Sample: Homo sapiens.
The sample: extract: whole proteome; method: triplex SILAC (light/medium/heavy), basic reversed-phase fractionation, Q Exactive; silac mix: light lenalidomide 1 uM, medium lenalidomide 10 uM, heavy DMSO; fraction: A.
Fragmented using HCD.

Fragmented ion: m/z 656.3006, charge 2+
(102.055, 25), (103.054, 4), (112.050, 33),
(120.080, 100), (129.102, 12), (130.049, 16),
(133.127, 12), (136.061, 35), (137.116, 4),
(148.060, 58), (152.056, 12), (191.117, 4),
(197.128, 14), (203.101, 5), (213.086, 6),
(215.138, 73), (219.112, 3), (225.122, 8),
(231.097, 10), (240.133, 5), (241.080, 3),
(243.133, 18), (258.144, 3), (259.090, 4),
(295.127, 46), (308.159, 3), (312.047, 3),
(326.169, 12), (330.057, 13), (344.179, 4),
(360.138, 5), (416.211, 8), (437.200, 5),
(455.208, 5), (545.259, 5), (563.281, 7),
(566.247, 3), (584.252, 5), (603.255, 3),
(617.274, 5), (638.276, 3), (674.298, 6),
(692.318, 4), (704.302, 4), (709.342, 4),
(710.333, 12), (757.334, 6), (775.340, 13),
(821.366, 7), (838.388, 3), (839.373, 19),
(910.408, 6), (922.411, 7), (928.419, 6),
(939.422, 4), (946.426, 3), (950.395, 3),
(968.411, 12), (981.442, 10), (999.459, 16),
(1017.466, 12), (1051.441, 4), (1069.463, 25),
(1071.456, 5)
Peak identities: {"102.055": "a1", "120.080": "imm F", "130.049": "y1-H2O", "148.060": "y1", "191.117": "AF-CO internal", "203.101": "TE-CO internal", "213.086": "TE-H2O internal", "215.138": "a2", "219.112": "AF internal", "225.122": "b2-H2O", "231.097": "TE internal", "240.133": "EK-H2O internal", "241.080": "EE-H2O internal", "243.133": "b2", "258.144": "EK internal", "259.090": "EE internal", "295.127": "y2", "326.169": "b3-H2O", "344.179": "b3", "360.138": "TEE internal", "416.211": "KESA internal", "455.208": "b4-H2O", "584.252": "b5-H2O", "692.318": "y6-H2O", "710.333": "y6", "821.366": "y7-H2O", "839.373": "y7", "928.419": "b8-H2O", "946.426": "b8", "968.411": "y8", "999.459": "b9-H2O", "1017.466": "b9", "1069.463": "y9"}
Possible sequences:
1) ELTEEKESAFE: secure
Chemical formula: C56H86N12O24
Calculated mass: 1310.5878 Da
Mass error: -0.9 ppm
Intensity explained: 68%
Bond coverage: 7 of 10
Protein: Malate dehydrogenase, cytoplasmic (MDH1, P40925)
Residues: 319-329
Precursor neutral mass: 1310.587 Da
Residues whose order the peaks leave open: E1-L2, K6-S8